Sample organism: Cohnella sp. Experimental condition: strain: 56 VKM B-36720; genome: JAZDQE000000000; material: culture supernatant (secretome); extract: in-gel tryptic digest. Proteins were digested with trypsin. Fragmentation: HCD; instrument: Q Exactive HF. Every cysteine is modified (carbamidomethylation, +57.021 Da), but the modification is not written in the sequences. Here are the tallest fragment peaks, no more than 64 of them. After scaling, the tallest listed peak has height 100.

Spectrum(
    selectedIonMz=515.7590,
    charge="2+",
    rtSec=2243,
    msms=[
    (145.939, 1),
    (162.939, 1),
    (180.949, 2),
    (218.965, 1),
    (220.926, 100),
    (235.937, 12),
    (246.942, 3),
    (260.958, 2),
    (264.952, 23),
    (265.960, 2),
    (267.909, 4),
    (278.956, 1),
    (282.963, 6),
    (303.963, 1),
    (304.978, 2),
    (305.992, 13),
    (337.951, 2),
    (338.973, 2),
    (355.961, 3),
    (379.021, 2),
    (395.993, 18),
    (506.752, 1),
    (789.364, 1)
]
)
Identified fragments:
  789.364 y7
  506.752 p-H2O²⁺
Top candidate: QIANWAN(+0.98)GR 0.30; or QIAN(+0.98)WANGR 0.05
Precursor neutral mass: 1029.503 Da